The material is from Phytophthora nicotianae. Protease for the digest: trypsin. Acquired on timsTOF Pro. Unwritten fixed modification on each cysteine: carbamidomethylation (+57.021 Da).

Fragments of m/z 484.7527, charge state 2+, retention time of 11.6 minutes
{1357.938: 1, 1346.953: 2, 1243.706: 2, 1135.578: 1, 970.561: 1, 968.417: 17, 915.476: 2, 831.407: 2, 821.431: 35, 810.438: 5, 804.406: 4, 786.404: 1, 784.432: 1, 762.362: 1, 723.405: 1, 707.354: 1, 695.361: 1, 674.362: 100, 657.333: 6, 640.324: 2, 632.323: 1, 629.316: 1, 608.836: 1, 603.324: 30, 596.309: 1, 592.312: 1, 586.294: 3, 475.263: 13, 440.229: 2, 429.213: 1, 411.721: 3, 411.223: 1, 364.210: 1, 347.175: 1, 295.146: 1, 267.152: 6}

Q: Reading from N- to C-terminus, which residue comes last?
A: The residue is arginine (R).

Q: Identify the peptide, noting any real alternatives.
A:
  FFAQQATR	0.99

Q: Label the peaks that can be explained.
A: 267.152 = a2, 295.146 = b2, 347.175 = FAQ internal, 411.223 = y7++, 429.213 = QQAT internal, 475.263 = y4, 586.294 = y5-NH3, 603.324 = y5, 657.333 = y6-NH3, 674.362 = y6, 804.406 = y7-NH3, 821.431 = y7

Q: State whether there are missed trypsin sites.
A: It has none.